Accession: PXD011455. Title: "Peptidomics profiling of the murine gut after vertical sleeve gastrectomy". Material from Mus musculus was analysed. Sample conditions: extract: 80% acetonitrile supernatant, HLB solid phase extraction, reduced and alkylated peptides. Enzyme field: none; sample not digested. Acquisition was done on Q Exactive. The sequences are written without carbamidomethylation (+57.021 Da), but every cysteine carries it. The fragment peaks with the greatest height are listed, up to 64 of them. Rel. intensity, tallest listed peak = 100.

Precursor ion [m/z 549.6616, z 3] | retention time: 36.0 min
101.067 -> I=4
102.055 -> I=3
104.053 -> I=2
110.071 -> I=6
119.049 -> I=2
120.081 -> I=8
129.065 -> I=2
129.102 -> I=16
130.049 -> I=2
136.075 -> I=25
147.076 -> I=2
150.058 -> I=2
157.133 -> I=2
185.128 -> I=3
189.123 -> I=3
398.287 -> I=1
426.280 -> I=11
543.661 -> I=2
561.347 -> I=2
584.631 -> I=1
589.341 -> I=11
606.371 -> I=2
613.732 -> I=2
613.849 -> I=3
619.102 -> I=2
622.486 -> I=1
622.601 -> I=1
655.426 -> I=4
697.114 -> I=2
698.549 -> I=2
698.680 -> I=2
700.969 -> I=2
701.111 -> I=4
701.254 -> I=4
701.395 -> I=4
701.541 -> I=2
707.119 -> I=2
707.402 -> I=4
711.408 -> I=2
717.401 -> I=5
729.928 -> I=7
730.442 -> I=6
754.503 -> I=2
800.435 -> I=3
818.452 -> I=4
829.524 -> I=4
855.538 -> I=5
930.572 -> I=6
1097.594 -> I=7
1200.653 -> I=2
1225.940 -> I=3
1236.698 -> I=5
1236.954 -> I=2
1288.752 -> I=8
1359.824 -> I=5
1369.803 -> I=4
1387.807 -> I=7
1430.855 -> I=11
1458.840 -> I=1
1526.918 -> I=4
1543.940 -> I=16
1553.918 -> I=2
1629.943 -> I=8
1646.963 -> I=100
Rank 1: RGVLYQTVSRKVALG, probability 99%
Modifications: none; Formula: C73H127N23O20; Calculated monoisotopic mass: 1645.9628 Da; Bonds covered: 7 of 14; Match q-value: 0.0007; Observed mass: 1645.963 Da; Stretches of unproven order: R1-L4, V8-K11, L14-G15
Fragment ions:
Y immonium: 136.075
y2: 189.123
a4: 398.287
b4: 426.280
p-18(3+): 543.661
a5: 561.347
b5: 589.341
b6: 717.401
b13(2+): 729.928
b7-18: 800.435
b7: 818.452
y8: 829.524
y9: 930.572
b11: 1288.752
a12: 1359.824
b12-18: 1369.803
b12: 1387.807
a13: 1430.855
b13: 1458.840
b14-18: 1553.918
p: 1646.963